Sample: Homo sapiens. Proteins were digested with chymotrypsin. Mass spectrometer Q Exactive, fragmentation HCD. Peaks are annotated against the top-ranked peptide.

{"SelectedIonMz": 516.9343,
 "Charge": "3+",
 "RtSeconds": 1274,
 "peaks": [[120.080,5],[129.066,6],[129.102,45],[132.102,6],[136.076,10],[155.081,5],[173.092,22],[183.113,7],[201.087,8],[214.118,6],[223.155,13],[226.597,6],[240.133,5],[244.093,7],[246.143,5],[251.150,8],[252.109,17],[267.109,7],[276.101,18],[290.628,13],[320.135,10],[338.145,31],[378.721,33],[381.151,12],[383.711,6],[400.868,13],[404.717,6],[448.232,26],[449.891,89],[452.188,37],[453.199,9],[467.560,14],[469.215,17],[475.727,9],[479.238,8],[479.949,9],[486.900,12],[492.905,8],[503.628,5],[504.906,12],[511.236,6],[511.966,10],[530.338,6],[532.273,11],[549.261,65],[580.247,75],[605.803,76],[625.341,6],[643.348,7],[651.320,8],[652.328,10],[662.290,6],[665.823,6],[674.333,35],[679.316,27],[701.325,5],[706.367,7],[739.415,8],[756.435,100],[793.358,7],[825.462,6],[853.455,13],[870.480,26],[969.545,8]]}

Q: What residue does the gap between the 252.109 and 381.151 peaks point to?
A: The gap amounts to 129.042; the matching residue is glutamate (E) at residue mass 129.043.

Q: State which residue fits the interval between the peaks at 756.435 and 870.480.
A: The residue mass of asparagine (N) is 114.043, which matches the gap of 114.045.

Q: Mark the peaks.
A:
y1 132.102
y2 246.143
y4 530.338
y6 756.435
y6++ 378.721
y7 870.480
y8 969.545
y12++ 706.367
b2 252.109
b3 381.151
b4 452.188
b4++ 226.597
b5 580.247
b5++ 290.628
b6 679.316
b7 793.358
b11++ 652.328
y6-NH3 739.415
y7-NH3 853.455
b6-NH3 662.290
a6 651.320
int(PERKN) 625.341

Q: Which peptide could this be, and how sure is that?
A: HNEAQVNPERKNL
Reliability: 99%

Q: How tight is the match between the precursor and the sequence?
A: The expected m/z is 516.9341, making the error +0.4 ppm.

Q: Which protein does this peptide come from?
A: T-complex protein 1 subunit alpha (TCP1, P17987), residues 471 to 483.